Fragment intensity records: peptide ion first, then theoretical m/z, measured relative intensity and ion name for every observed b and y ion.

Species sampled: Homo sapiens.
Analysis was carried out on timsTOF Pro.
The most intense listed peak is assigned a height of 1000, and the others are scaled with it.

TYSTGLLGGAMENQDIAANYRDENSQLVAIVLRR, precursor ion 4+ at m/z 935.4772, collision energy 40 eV
```
265.118 ... 385 (b2)
352.150 ... 529 (b3)
364.250 ... 517 (y6^2)
453.198 ... 598 (b4)
510.219 ... 563 (b5)
534.356 ... 339 (y9^2)
623.304 ... 529 (b6)
699.415 ... 437 (y12^2)
736.388 ... 1000 (b7)
793.409 ... 425 (b8)
850.430 ... 454 (b9)
921.468 ... 213 (b10)
1044.569 ... 437 (y18^2)
1052.508 ... 437 (b11)
1101.111 ... 632 (y19^2)
1344.197 ... 356 (y23^2)
1397.822 ... 161 (y12)
1502.257 ... 144 (y27^2)
```

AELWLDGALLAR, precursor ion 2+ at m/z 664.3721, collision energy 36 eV
```
246.156 ... 693 (y2)
314.171 ... 613 (b3)
359.240 ... 513 (y3)
472.324 ... 1000 (y4)
500.250 ... 740 (b4)
543.361 ... 400 (y5)
600.383 ... 513 (y6)
613.334 ... 707 (b5)
715.410 ... 573 (y7)
828.494 ... 586 (y8)
1014.573 ... 606 (y9)
1127.657 ... 313 (y10)
```

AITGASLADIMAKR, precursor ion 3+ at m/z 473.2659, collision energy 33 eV
```
374.251 ... 378 (y3)
505.292 ... 207 (y4)
618.376 ... 177 (y5)
733.403 ... 1000 (y6)
804.440 ... 165 (y7)
917.524 ... 114 (y8)
1004.556 ... 90 (y9)
```

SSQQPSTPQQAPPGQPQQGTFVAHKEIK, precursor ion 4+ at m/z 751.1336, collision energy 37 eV
```
431.188 ... 989 (b4)
517.334 ... 472 (y4)
654.393 ... 483 (y5)
716.321 ... 809 (b7)
813.374 ... 259 (b8)
824.499 ... 427 (y7)
882.973 ... 607 (y16^2)
931.500 ... 1000 (y17^2)
941.432 ... 910 (b9)
967.018 ... 259 (y18^2)
971.567 ... 360 (y8)
1031.047 ... 753 (y19^2)
1129.636 ... 629 (y10)
1457.744 ... 101 (y27^2)
1667.886 ... 124 (y15)
```

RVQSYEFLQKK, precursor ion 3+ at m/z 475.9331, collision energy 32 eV
```
275.208 ... 778 (y2)
403.266 ... 319 (y3)
471.267 ... 1000 (b4)
478.266 ... 771 (y7^2)
516.350 ... 452 (y4)
576.296 ... 615 (b9^2)
634.331 ... 696 (b5)
635.346 ... 556 (y10^2)
663.419 ... 444 (y5)
763.373 ... 541 (b6)
792.461 ... 622 (y6)
955.525 ... 252 (y7)
```

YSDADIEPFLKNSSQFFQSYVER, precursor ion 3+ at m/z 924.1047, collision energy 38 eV
```
304.162 ... 529 (y2)
366.130 ... 341 (b3)
403.230 ... 388 (y3)
437.167 ... 659 (b4)
552.194 ... 500 (b5)
653.325 ... 571 (y5)
665.278 ... 482 (b6)
689.325 ... 647 (y11^2)
781.384 ... 506 (y6)
794.320 ... 371 (b7)
810.394 ... 429 (y13^2)
848.397 ... 741 (b15^2)
921.931 ... 335 (b16^2)
928.452 ... 529 (y7)
988.997 ... 741 (y16^2)
1053.518 ... 583 (y17^2)
1075.521 ... 376 (y8)
1151.526 ... 206 (b10)
1167.574 ... 688 (y19^2)
1203.092 ... 271 (y20^2)
1234.076 ... 388 (b21^2)
1260.606 ... 1000 (y21^2)
1304.122 ... 418 (y22^2)
```

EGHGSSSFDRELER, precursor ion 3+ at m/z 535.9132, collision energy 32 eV
```
351.698 ... 289 (y5^2)
417.246 ... 124 (y3)
526.262 ... 228 (y8^2)
546.288 ... 183 (y4)
569.778 ... 239 (y9^2)
613.294 ... 53 (y10^2)
641.805 ... 1000 (y11^2)
642.248 ... 292 (b7)
702.389 ... 146 (y5)
710.334 ... 385 (y12^2)
738.845 ... 149 (y13^2)
```

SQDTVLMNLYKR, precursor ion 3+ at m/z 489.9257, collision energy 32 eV
```
579.361 ... 923 (y4)
693.404 ... 1000 (y5)
824.445 ... 816 (y6)
937.529 ... 877 (y7)
1036.597 ... 154 (y8)
```